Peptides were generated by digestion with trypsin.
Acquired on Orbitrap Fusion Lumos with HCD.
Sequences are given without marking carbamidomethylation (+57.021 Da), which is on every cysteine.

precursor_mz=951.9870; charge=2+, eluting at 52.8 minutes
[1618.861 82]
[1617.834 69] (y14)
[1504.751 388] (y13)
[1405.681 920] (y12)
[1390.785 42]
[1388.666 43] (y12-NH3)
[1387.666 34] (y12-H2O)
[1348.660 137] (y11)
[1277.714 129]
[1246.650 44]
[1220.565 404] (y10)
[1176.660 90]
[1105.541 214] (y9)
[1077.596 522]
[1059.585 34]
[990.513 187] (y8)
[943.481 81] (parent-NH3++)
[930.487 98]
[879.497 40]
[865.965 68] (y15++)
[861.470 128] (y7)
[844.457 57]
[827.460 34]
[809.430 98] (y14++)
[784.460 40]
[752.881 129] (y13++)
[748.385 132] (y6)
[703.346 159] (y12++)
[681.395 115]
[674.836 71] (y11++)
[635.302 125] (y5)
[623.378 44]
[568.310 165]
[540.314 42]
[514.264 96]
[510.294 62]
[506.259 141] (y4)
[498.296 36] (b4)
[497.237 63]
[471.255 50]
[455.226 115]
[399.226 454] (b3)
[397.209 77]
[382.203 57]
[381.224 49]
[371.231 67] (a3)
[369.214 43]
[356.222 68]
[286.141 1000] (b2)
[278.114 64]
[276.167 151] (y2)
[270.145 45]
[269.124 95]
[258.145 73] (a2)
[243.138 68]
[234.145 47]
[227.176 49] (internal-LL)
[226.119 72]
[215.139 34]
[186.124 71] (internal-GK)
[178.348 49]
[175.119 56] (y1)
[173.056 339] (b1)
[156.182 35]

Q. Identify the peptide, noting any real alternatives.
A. [+43.0058]-ELLVGKDDELLETETR (confidence 0.90)

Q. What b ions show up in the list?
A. b1, b2, b3 and b4.

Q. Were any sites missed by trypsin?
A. n = 1; after K6.

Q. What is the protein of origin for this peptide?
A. Uncharacterized protein At2g37660, chloroplastic (At2g37660, O80934), residues 258 to 273 (not unique: other genes encoding it, 3).

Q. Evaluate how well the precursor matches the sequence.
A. With a calculated m/z of 951.9864, the error comes to +0.7 ppm.